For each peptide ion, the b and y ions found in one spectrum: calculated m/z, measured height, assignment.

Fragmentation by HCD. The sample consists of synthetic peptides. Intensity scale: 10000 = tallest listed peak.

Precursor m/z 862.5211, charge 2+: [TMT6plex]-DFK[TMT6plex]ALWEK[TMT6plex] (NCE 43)
345.197 / 10000 "b1", 376.276 / 8799 "y1", 460.784 / 1300 "b4^2", 492.266 / 3501 "b2", 505.318 / 5200 "y2", 517.326 / 600 "b5^2"
616.892 / 300 "y6^2", 690.426 / 1899 "y7^2", 691.398 / 5698 "y3", 804.482 / 2500 "y4", 849.523 / 7002 "b3", 875.519 / 2500 "y5"
920.561 / 5000 "b4", 1033.645 / 2300 "b5", 1219.724 / 700 "b6", 1348.767 / 400 "b7"

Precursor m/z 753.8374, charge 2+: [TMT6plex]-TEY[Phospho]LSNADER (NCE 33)
175.119 / 2100 "y1", 304.162 / 10000 "y2", 331.218 / 700 "b1", 419.188 / 300 "y3", 460.260 / 700 "b2", 490.226 / 300 "y4"
604.269 / 200 "y5", 691.301 / 300 "y6", 703.290 / 400 "b3", 804.385 / 100 "y7", 816.374 / 500 "b4", 903.406 / 100 "b5"
1017.449 / 200 "b6", 1047.414 / 200 "y8", 1088.486 / 300 "b7", 1176.457 / 100 "y9", 1203.513 / 2000 "b8", 1332.556 / 400 "b9"

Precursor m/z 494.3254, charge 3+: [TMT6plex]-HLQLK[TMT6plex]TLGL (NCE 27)
132.102 / 1482 "y1", 189.123 / 2222 "y2", 302.207 / 1111 "y3", 304.690 / 7776 "b3^2", 361.232 / 2222 "b4^2", 367.229 / 2593 "b1"
403.255 / 1111 "y4", 480.313 / 2222 "b2", 539.860 / 10000 "b5^2", 590.384 / 5185 "b6^2", 608.372 / 1111 "b3", 646.926 / 2222 "b7^2"
675.437 / 2963 "b8^2", 760.513 / 1111 "y5", 873.597 / 1111 "y6"

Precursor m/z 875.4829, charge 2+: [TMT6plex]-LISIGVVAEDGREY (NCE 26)
311.124 / 200 "y2", 343.254 / 4900 "b1", 456.338 / 4399 "b2", 467.225 / 200 "y3", 524.246 / 10000 "y4", 543.370 / 2000 "b3"
639.273 / 1700 "y5", 656.454 / 2400 "b4", 713.476 / 1100 "b5", 720.425 / 1801 "b12^2", 768.316 / 300 "y6", 784.946 / 2100 "b13^2"
812.544 / 1899 "b6", 839.353 / 900 "y7", 911.613 / 1600 "b7", 938.421 / 1000 "y8", 982.650 / 500 "b8", 1037.490 / 300 "y9"
1094.511 / 1500 "y10", 1111.692 / 600 "b9", 1207.595 / 400 "y11", 1226.719 / 2600 "b10", 1294.627 / 1100 "y12", 1407.711 / 700 "y13"

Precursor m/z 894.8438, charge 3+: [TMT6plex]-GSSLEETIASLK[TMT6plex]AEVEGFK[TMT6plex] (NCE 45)
287.192 / 3301 "b1", 374.224 / 3799 "b2", 376.276 / 6401 "y1", 461.256 / 7798 "b3", 523.344 / 2000 "y2", 574.340 / 6001 "b4"
580.366 / 7402 "y3", 683.411 / 700 "y8^2", 703.382 / 9399 "b5", 709.408 / 3999 "y4", 739.953 / 300 "y9^2", 783.469 / 400 "y10^2"
808.477 / 3000 "y5", 818.987 / 300 "y11^2", 832.425 / 10000 "b6", 837.988 / 1801 "b12^2", 873.506 / 800 "b13^2", 933.473 / 10000 "b7"
937.519 / 2100 "y6", 938.027 / 1200 "b14^2", 987.562 / 300 "b15^2", 1008.556 / 3201 "y7", 1046.557 / 3999 "b8", 1052.083 / 200 "b16^2"
1080.594 / 200 "b17^2", 1117.594 / 4099 "b9", 1204.626 / 2300 "b10", 1317.710 / 900 "b11", 1365.814 / 600 "y8", 1565.930 / 200 "y10"
1636.967 / 300 "y11"

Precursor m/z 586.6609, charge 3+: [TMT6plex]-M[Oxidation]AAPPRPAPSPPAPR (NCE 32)
175.119 / 2300 "y1", 269.161 / 1000 "y5^2", 272.172 / 800 "y2", 361.203 / 1400 "y7^2", 377.206 / 1000 "b1", 435.247 / 7402 "b6^2"
440.262 / 200 "y4", 445.248 / 600 "y9^2", 448.243 / 700 "b2", 519.280 / 3701 "b3", 537.314 / 1500 "y5", 571.825 / 300 "y11^2"
611.334 / 2400 "b10^2", 616.333 / 200 "b4", 620.352 / 2300 "y12^2", 624.346 / 300 "y6", 655.870 / 1400 "y13^2", 659.861 / 200 "b11^2"
691.389 / 5400 "y14^2", 708.387 / 200 "b12^2", 721.399 / 3899 "y7", 743.906 / 4099 "b13^2", 792.436 / 1100 "y8", 889.489 / 10000 "y9"

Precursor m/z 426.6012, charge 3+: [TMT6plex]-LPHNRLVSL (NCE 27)
110.071 / 1700 "imm H", 132.102 / 3899 "y1", 219.134 / 4700 "y2", 289.187 / 2300 "b3^2", 318.202 / 100 "y3", 343.254 / 4800 "b1"
346.208 / 700 "b4^2", 424.259 / 3701 "b5^2", 440.307 / 2200 "b2", 468.275 / 500 "y8^2", 480.801 / 5298 "b6^2", 530.335 / 10000 "b7^2"
573.851 / 7100 "b8^2", 577.366 / 300 "b3", 587.388 / 600 "y5", 701.430 / 3501 "y6", 838.489 / 400 "y7"

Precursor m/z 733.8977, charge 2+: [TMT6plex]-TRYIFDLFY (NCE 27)
182.081 / 600 "y1", 329.150 / 1600 "y2", 382.237 / 200 "b4^2", 455.771 / 300 "b5^2", 487.319 / 100 "b2", 513.284 / 9199 "b6^2"
569.827 / 4700 "b7^2", 643.361 / 10000 "b8^2", 650.382 / 100 "b3", 763.466 / 300 "b4", 910.535 / 300 "b5", 1025.562 / 1899 "b6"
1136.578 / 100 "y8", 1138.646 / 3201 "b7", 1285.714 / 900 "b8"

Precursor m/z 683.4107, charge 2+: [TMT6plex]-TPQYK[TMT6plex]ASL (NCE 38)
331.218 / 7402 "b1", 518.305 / 1600 "y7^2", 538.829 / 1801 "b5^2", 556.329 / 1100 "b3", 574.347 / 2100 "b6^2", 617.863 / 1600 "b7^2"
647.429 / 1700 "y4", 719.393 / 700 "b4", 810.492 / 2200 "y5", 938.551 / 900 "y6", 1035.604 / 10000 "y7"

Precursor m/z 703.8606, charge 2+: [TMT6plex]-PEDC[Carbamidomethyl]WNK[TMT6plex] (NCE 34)
376.276 / 3201 "y1", 456.266 / 2500 "b2", 490.319 / 2200 "y2", 571.292 / 10000 "b3", 676.398 / 1700 "y3", 731.323 / 1300 "b4"
836.429 / 6602 "y4", 917.402 / 800 "b5", 951.456 / 1700 "y5", 1031.445 / 1000 "b6", 1080.498 / 600 "y6"

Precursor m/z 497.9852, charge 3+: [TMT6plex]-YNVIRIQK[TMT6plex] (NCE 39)
252.671 / 172 "y2^2", 309.213 / 172 "y3^2", 376.276 / 6035 "y1", 387.263 / 690 "y4^2", 393.234 / 2241 "b1", 438.269 / 3794 "b5^2"
443.805 / 690 "y5^2", 493.340 / 1035 "y6^2", 494.811 / 517 "b6^2", 504.334 / 7588 "y2", 507.276 / 7930 "b2", 550.361 / 2932 "y7^2"
558.840 / 1207 "b7^2", 606.345 / 10000 "b3", 617.418 / 5518 "y3", 719.429 / 1724 "b4"

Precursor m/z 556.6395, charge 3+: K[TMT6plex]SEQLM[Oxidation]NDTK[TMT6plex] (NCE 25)
351.703 / 2812 "b4^2", 376.276 / 4688 "y1", 408.245 / 5000 "b5^2", 427.218 / 5625 "y5^2", 445.297 / 2188 "b2", 477.323 / 7500 "y2"
481.763 / 5625 "b6^2", 483.760 / 3438 "y6^2", 538.784 / 1562 "b7^2", 547.789 / 1250 "y7^2", 574.340 / 3125 "b3", 592.350 / 4375 "y3"
596.297 / 1875 "b8^2", 646.821 / 625 "b9^2", 702.398 / 9688 "b4", 706.393 / 10000 "y4", 815.482 / 5312 "b5", 853.429 / 4062 "y5"
962.518 / 938 "b6", 966.513 / 625 "y6"